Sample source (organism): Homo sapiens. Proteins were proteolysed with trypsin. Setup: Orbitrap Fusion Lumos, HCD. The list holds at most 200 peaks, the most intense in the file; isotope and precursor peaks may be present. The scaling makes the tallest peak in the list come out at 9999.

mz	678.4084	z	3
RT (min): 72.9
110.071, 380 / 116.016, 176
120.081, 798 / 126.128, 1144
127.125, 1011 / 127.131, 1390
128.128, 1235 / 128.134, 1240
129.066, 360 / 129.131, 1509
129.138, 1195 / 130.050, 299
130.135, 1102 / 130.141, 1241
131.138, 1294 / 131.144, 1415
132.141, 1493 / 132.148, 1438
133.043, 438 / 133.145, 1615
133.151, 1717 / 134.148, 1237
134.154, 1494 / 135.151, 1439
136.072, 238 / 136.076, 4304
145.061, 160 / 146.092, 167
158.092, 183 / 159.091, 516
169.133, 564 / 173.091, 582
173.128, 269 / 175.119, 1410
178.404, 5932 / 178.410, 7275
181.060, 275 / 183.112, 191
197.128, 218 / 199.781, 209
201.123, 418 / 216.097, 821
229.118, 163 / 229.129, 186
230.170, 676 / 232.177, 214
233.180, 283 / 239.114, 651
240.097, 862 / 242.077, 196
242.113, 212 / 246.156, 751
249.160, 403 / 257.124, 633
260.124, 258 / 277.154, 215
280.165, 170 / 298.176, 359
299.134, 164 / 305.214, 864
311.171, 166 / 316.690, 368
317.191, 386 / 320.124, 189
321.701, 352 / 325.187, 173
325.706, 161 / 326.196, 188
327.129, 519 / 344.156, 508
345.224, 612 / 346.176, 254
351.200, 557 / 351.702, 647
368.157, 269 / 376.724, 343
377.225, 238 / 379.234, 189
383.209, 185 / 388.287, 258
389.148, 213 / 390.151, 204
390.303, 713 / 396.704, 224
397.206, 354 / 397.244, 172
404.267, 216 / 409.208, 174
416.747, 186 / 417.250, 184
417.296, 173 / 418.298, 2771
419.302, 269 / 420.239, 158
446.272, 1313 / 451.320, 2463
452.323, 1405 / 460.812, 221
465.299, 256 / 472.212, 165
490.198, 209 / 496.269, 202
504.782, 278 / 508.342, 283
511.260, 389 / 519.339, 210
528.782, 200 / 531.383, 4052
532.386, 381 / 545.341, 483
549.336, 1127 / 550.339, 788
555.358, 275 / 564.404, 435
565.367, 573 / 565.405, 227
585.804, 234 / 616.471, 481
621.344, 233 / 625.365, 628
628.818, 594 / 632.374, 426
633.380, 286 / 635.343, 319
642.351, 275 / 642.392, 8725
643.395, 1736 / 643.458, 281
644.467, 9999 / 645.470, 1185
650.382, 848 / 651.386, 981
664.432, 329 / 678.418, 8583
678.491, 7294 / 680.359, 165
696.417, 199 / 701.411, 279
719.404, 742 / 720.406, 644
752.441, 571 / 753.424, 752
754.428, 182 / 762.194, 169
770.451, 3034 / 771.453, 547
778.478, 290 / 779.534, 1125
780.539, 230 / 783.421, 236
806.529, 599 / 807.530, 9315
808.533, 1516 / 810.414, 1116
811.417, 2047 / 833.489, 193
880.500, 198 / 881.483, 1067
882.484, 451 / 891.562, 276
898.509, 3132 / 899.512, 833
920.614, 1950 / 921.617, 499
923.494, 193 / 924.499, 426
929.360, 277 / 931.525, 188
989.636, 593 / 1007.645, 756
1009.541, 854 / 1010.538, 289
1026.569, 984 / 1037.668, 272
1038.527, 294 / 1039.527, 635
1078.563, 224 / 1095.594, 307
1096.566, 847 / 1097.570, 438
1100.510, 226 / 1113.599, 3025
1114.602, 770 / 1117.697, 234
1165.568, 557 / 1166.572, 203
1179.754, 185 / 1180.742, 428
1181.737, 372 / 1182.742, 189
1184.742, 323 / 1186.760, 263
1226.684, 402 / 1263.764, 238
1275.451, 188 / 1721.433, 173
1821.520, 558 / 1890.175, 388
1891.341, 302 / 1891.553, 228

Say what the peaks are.
175.119	y1
246.156	y2
345.224	y3
446.272	y4
545.341	y5
642.392	y6
321.701	y6²⁺
770.451	y7
898.509	y8
1026.569	y9
1113.599	y10
1226.684	y11
418.298	b1
531.383	b2
644.467	b3
807.530	b4
920.614	b5
1007.645	b6
1263.764	b8
158.092	y1-NH3
229.129	y2-NH3
625.365	y6-NH3
752.441	y7-H2O
753.424	y7-NH3
376.724	y7-H2O²⁺
880.500	y8-H2O
881.483	y8-NH3
1009.541	y9-NH3
504.782	y9-H2O²⁺
1095.594	y10-H2O
1096.566	y10-NH3
989.636	b6-H2O
1117.697	b7-H2O
390.303	a1
616.471	a3
779.534	a4
169.133	internal PV-CO
173.128	internal IS-CO
183.112	internal IS-H2O
197.128	internal PV
201.123	internal IS
216.097	internal SQ
249.160	internal LY-CO
257.124	internal QQ
277.154	internal LY
280.165	internal PVT-H2O
298.176	internal PVT
325.187	internal QPV
344.156	internal SQQ
397.244	internal PVTV
472.212	internal SQQQ
136.076	imm. Y
305.214	whole tag
126.128	tag reporter
127.125	tag reporter
127.131	tag reporter
128.128	tag reporter
128.134	tag reporter
129.131	tag reporter
129.138	tag reporter
130.135	tag reporter
130.141	tag reporter
131.138	tag reporter
131.144	tag reporter
132.141	tag reporter
132.148	tag reporter
133.145	tag reporter
133.151	tag reporter
134.148	tag reporter
134.154	tag reporter
135.151	tag reporter
377.225	y7-H2O²⁺ iso1
419.302	b1 iso1
532.386	b2 iso1
643.395	y6 iso1
645.470	b3 iso1
754.428	y7-NH3 iso1
771.453	y7 iso1
780.539	a4 iso1
808.533	b4 iso1
882.484	y8-NH3 iso1
899.512	y8 iso1
921.617	b5 iso1
1010.538	y9-NH3 iso1
1097.570	y10-NH3 iso1
1114.602	y10 iso1

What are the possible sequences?
#1 [TMTpro]-ILLYISQQQPVTVAR (confident)

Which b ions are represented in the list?
b1, b2, b3, b4, b5, b6 and b8.

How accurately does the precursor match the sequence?
The m/z should be 678.4075 in theory, so the error is +1.4 ppm.